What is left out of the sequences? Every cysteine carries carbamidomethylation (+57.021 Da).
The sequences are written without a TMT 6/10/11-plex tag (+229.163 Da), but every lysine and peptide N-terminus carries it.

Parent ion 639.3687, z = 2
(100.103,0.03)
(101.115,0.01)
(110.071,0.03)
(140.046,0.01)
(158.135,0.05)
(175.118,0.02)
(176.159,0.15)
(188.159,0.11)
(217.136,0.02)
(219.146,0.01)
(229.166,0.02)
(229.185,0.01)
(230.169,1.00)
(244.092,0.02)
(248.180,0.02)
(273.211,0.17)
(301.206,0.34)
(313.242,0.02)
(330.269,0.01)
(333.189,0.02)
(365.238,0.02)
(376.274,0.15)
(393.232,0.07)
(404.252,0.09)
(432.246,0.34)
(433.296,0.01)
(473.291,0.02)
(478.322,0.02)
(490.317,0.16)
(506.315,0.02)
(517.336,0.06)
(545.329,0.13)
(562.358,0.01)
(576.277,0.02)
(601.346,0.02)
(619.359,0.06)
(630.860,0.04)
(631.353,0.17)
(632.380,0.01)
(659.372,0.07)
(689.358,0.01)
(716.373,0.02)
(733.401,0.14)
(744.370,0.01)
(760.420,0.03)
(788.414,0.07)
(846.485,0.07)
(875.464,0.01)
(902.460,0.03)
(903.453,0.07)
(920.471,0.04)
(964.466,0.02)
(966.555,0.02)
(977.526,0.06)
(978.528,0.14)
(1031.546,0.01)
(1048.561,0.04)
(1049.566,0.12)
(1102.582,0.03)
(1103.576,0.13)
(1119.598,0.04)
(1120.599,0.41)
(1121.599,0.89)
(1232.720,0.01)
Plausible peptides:
1. AMINENK 0.99
Mods: only the fixed ones; Explained intensity: 50%; Bonds covered: 6 of 6; Protein: Microtubule-actin cross-linking factor 1 (NEMVEDRAFT_v1g189121, A7SF35); Protein's organism: Nematostella vectensis
Peak identities:
(100.103,0.03) "?"
(101.115,0.01) "?"
(110.071,0.03) "?"
(140.046,0.01) "?"
(158.135,0.05) "?"
(175.118,0.02) "?"
(176.159,0.15) "?"
(188.159,0.11) "?"
(217.136,0.02) "?"
(219.146,0.01) "?"
(229.166,0.02) "?"
(229.185,0.01) "?"
(230.169,1.00) "whole tag"
(244.092,0.02) "?"
(248.180,0.02) "?"
(273.211,0.17) "a1+"
(301.206,0.34) "b1+"
(313.242,0.02) "?"
(330.269,0.01) "?"
(333.189,0.02) "?"
(365.238,0.02) "?"
(376.274,0.15) "y1+"
(393.232,0.07) "?"
(404.252,0.09) "a2+"
(432.246,0.34) "b2+"
(433.296,0.01) "?"
(473.291,0.02) "y2-NH3+"
(478.322,0.02) "?"
(490.317,0.16) "y2+"
(506.315,0.02) "?"
(517.336,0.06) "a3+"
(545.329,0.13) "b3+"
(562.358,0.01) "?"
(576.277,0.02) "?"
(601.346,0.02) "y3-H2O+"
(619.359,0.06) "y3+"
(630.860,0.04) "?"
(631.353,0.17) "?"
(632.380,0.01) "?"
(659.372,0.07) "b4+"
(689.358,0.01) "?"
(716.373,0.02) "y4-NH3+"
(733.401,0.14) "y4+"
(744.370,0.01) "?"
(760.420,0.03) "a5+"
(788.414,0.07) "b5+"
(846.485,0.07) "y5+"
(875.464,0.01) "?"
(902.460,0.03) "b6+"
(903.453,0.07) "?"
(920.471,0.04) "?"
(964.466,0.02) "?"
(966.555,0.02) "?"
(977.526,0.06) "y6+"
(978.528,0.14) "?"
(1031.546,0.01) "?"
(1048.561,0.04) "?"
(1049.566,0.12) "?"
(1102.582,0.03) "?"
(1103.576,0.13) "?"
(1119.598,0.04) "?"
(1120.599,0.41) "?"
(1121.599,0.89) "?"
(1232.720,0.01) "?"

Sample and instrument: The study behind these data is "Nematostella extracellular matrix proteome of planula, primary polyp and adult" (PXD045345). Organism(s): Nematostella vectensis. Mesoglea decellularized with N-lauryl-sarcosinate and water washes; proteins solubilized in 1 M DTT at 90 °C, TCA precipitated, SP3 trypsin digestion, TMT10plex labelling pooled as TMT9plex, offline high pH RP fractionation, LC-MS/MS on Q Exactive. Conditions of this sample: material: decellularized mesoglea (extracellular matrix). Cleavage enzyme: trypsin. Data acquired on Q Exactive.